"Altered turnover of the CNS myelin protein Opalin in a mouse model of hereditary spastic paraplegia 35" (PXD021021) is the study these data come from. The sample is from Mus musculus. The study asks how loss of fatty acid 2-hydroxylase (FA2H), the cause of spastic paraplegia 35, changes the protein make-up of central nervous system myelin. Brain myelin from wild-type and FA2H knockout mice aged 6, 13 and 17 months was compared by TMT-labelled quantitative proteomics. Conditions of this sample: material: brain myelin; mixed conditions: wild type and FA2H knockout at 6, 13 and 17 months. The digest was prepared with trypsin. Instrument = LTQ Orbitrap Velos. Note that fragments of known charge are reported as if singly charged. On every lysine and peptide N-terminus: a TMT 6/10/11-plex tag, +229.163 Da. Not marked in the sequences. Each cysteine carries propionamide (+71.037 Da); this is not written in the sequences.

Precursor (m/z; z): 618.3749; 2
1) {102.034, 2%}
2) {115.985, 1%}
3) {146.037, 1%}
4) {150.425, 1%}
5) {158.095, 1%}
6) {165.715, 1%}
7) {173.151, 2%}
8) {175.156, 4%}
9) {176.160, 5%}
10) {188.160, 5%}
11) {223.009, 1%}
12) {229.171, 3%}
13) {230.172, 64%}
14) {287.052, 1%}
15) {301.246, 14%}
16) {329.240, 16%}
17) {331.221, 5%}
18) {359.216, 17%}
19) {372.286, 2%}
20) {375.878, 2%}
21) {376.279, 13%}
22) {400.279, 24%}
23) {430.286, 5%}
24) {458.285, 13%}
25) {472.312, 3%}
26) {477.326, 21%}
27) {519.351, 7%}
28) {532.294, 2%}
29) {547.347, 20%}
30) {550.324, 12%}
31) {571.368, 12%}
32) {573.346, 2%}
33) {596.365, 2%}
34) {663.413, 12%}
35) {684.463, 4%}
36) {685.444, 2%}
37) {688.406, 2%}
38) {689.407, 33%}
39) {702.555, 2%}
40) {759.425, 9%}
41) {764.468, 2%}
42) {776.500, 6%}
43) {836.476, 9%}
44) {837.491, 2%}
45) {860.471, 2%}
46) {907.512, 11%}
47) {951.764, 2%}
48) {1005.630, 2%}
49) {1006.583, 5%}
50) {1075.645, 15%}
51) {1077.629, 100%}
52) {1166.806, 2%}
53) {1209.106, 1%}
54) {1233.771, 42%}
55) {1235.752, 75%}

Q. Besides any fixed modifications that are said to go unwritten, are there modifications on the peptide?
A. Nope.

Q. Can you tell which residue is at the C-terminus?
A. Residue: lysine (K).

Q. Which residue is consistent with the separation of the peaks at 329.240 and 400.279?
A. That is a gap of 71.039, so it matches alanine (A) (residue mass 71.037).

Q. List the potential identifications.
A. VAFPDTK
Probability correct: 99%

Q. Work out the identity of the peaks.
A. 376.279: y1 +K | 477.326: y2 +T | 689.407: y4 +PD | 836.476: y5 +F | 907.512: y6 +A | 329.240: b1 +V | 400.279: b2 +A | 547.347: b3 +F | 759.425: b5 +PD | 860.471: b6 +T | 301.246: a1 | 372.286: a2 | 519.351: a3 | 1235.752: prec | 230.172: intact tag

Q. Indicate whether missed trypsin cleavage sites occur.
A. None were missed.

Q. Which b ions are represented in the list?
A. b1, b2, b3, b5 and b6.

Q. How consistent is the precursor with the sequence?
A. That is an error of +2.0 ppm, since the calculated m/z is 618.3736.

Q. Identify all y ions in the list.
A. y1, y2, y4, y5 and y6.